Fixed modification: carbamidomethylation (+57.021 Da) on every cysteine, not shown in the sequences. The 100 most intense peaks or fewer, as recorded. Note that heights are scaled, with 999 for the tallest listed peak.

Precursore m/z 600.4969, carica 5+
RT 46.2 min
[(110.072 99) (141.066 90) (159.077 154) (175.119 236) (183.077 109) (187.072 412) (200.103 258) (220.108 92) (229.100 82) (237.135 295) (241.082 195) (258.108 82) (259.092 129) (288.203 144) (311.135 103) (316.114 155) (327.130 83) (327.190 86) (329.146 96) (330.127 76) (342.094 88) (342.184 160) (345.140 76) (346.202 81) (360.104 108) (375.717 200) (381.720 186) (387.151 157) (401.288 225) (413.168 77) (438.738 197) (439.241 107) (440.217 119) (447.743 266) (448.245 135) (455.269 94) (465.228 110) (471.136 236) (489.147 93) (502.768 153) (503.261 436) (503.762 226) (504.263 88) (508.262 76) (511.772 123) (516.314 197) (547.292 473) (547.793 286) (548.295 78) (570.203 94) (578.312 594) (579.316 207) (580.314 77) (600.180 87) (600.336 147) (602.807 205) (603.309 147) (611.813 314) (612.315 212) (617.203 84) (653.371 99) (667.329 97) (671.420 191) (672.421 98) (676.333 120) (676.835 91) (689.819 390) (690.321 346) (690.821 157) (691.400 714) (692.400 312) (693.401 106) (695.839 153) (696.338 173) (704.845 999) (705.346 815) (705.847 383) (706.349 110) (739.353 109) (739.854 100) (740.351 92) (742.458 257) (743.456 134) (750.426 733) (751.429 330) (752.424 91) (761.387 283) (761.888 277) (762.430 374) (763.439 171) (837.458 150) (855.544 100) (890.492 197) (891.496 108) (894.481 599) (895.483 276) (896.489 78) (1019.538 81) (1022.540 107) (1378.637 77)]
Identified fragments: 110.072 is imm(H) | 159.077 is internal GE-CO | 175.119 is y1 | 187.072 is internal GE | 200.103 is internal AQ | 229.100 is internal PM | 237.135 is b2 | 241.082 is internal EE-H2O | 258.108 is internal QE | 259.092 is internal EE | 288.203 is y2 | 311.135 is internal AQE-H2O | 316.114 is internal GEE | 327.190 is y5 2+ | 329.146 is internal AQE | 342.094 is internal EDD-H2O | 342.184 is internal PMI | 346.202 is b6 2+ | 360.104 is internal EDD | 375.717 is y6 2+ | 381.720 is b7 2+ | 387.151 is internal QEE | 401.288 is y3 | 438.738 is y8-H2O 2+ | 439.241 is y8-H2O 2+ 13C | 447.743 is y8 2+ | 448.245 is y8 2+ 13C | 455.269 is internal PMIL | 465.228 is b4 | 489.147 is internal EEDD | 502.768 is y9-H2O 2+ | 503.261 is y9-NH3 2+ | 503.762 is y9-NH3 2+ 13C | 504.263 is y9-NH3 2+ 13C2 | 511.772 is y9 2+ | 516.314 is y4 | 547.292 is y10 2+ | 547.793 is y10 2+ 13C | 548.295 is y10 2+ 13C2 | 578.312 is b5 | 579.316 is b5 13C | 580.314 is b5 13C2 | 602.807 is y11-H2O 2+ | 603.309 is y11-H2O 2+ 13C | 611.813 is y11 2+ | 612.315 is y11 2+ 13C | 653.371 is y5 | 667.329 is y12-H2O 2+ | 676.333 is y12 2+ | 676.835 is y12 2+ 13C | 689.819 is b12 2+ | 690.321 is b12 2+ 13C | 690.821 is b12 2+ 13C2 | 691.400 is b6 | 692.400 is b6 13C | 693.401 is b6 13C2 | 695.839 is y13-H2O 2+ | 696.338 is y13-NH3 2+ | 704.845 is y13 2+ | 705.346 is y13 2+ 13C | 705.847 is y13 2+ 13C2 | 706.349 is y13 2+ 13C3 | 739.353 is b13 2+ | 739.854 is b13 2+ 13C | 740.351 is b13 2+ 13C2 | 750.426 is y6 | 751.429 is y6 13C | 761.387 is y14 2+ | 761.888 is y14 2+ 13C | 762.430 is b7 | 763.439 is b7 13C | 837.458 is y7 | 890.492 is b8 | 891.496 is b8 13C | 894.481 is y8 | 895.483 is y8 13C | 896.489 is y8 13C2 | 1019.538 is b9 | 1022.540 is y9 | 1378.637 is b12
Shortlist:
#1 VHPMILAQEEDDVLGEEAQGSPHDIIR (confidence 99%)
Molecular formula: C128H204N36O45S
Precursor error: -0.7 ppm
Matched intensity: 88%
Protein's organism: Homo sapiens
Residues whose order the peaks leave open: V1-H2, P3-M4, E10-D12

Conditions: The sample analysed here came from Homo sapiens. Protease for the digest: trypsin. The method of fragmentation was HCD.